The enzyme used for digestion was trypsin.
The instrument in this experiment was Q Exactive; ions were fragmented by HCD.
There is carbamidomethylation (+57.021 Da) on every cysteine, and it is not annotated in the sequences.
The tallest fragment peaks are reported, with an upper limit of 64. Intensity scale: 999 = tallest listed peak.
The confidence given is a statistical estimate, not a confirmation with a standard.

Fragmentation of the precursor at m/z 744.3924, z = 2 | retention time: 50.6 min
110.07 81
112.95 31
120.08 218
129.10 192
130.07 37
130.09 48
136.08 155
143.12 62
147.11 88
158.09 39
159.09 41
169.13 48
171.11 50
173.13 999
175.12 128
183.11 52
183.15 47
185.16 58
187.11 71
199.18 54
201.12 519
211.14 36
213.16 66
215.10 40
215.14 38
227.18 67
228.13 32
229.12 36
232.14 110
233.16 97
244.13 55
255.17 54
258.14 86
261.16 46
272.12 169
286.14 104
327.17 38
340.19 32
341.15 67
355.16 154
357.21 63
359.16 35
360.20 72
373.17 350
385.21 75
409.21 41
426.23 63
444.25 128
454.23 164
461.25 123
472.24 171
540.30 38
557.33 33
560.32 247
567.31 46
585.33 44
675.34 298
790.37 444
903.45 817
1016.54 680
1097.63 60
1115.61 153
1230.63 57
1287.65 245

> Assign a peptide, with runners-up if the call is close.
SLGDVILDDVTQGR, 0.99

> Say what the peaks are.
143.12 is int. LG-CO | 158.09 is y1-NH3 | 171.11 is int. LG | 173.13 is a2 | 175.12 is y1 | 183.11 is b2-H2O | 185.16 is int. VI-CO | 187.11 is int. DV-CO | 199.18 is int. IL-CO | 201.12 is b2 | 213.16 is int. VI | 215.10 is int. DV | 227.18 is int. IL | 229.12 is int. LD | 232.14 is y2 | 258.14 is b3 | 272.12 is int. GDV | 286.14 is int. LGD | 355.16 is b4-H2O | 360.20 is y3 | 373.17 is b4 | 385.21 is int. LGDV | 444.25 is a5 | 454.23 is b5-H2O | 461.25 is y4 | 472.24 is b5 | 557.33 is a6 | 560.32 is y5 | 567.31 is b6-H2O | 585.33 is b6 | 675.34 is y6 | 790.37 is y7 | 903.45 is y8 | 1016.54 is y9 | 1115.61 is y10 | 1230.63 is y11 | 1287.65 is y12

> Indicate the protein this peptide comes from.
Type 2 DNA topoisomerase 6 subunit A (top6A, O27089, Methanothermobacter thermautotrophicus), residues 13 to 26.

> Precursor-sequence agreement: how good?
The error is +5.0 ppm, given a calculated m/z of 744.3886.

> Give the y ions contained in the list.
y1, y2, y3, y4, y5, y6, y7, y8, y9, y10, y11 and y12.